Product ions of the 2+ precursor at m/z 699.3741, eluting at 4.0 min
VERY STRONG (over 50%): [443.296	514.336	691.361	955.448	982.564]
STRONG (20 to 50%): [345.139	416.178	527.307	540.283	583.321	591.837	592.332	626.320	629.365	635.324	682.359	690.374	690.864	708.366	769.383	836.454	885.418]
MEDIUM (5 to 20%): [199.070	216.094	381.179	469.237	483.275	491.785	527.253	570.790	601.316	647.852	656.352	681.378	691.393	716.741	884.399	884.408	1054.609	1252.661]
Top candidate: SQEAPKQDAPAKK
How sure: 0.99
Modifications: none; Molecular formula: C59H100N18O21; Monoisotopic mass: 1396.7310 Da; Mass error: +1.9 ppm; Share of listed intensity explained: 67%; Protein match: Ribosome-binding protein 1 (Rrbp1, Q99PL5); Organism: Mus musculus
Fragment matches: 199.070 (b2-NH3); 216.094 (b2); 345.139 (b3); 416.178 (b4); 443.296 (y4); 469.237 (int. PKQD); 483.275 (y9-NH3++); 491.785 (y9++); 514.336 (y5); 527.307 (y10++); 583.321 (y11-NH3++); 591.837 (y11++); 626.320 (b12++); 629.365 (y6); 690.374 (prec-H2O++); 690.864 (prec-NH3++); 691.361 (prec-NH3++ iso1); 769.383 (b7); 884.408 (b8); 955.448 (b9); 982.564 (y9)

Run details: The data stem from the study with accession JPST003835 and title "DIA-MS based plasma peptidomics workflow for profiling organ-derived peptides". Sample from Mus musculus. Sample details: material: pancreas; extract: endogenous peptide extract. The spectra come from peptides that were not subjected to protease digestion. For these measurements the instrument was timsTOF HT.